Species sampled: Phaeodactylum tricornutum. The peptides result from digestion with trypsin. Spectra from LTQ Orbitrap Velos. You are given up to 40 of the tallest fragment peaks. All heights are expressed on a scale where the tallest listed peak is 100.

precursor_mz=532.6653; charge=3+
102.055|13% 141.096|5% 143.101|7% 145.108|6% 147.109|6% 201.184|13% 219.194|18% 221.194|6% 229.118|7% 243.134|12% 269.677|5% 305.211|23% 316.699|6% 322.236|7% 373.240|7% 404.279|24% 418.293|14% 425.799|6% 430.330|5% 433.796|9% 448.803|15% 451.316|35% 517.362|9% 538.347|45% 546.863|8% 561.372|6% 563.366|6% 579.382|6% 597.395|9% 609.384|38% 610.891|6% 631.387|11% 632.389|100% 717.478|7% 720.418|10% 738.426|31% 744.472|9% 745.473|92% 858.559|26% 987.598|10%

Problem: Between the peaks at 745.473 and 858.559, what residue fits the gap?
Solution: With a residue mass of 113.084, leucine or isoleucine (L/I) matches the gap of 113.086.

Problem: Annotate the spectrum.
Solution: 102.055: imm E | 229.118: LD internal | 243.134: LE internal | 269.677: y2++ | 305.211: intact tag | 404.279: b1 | 451.316: y1 | 517.362: b2 | 538.347: y2 | 609.384: y3 | 632.389: b3 | 717.478: a4 | 720.418: y4-H2O | 738.426: y4 | 745.473: b4 | 858.559: b5 | 987.598: b6

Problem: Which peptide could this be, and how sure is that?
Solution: [iTRAQ8plex]-VLDLLEASK[iTRAQ8plex], near certain